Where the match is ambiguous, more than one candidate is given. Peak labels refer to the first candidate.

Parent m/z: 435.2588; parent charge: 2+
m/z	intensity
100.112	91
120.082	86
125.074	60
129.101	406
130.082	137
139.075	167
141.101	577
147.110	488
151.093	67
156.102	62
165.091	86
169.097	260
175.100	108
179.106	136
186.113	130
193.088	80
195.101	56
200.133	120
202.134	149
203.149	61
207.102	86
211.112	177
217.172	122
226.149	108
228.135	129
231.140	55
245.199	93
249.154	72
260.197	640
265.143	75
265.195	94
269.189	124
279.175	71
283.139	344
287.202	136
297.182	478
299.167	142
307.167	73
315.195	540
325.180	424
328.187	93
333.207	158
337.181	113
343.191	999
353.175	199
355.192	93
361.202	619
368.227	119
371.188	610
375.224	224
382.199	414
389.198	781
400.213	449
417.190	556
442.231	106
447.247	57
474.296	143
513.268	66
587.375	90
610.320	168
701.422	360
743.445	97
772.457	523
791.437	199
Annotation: 147.110 is y1, 260.197 is y2, 375.224 is y3, 474.296 is y4, 587.375 is y5, 701.422 is y6, 772.457 is y7, 169.097 is b2, 283.139 is b3, 610.320 is b6, 129.101 is y1-H2O, 141.101 is a2, 328.187 is internal-LVD, 442.231 is internal-NLVD
Plausible peptides:
#1 PANLVDLK (99%)
Formula: C39H68N10O12
Precursor error: +1.4 ppm
Explained intensity: 30%
Backbone bonds with an ion: 7 of 7
Termini: one end was not made by the enzyme
Residues whose order the peaks leave open: none

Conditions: Protein digestion was performed with trypsin.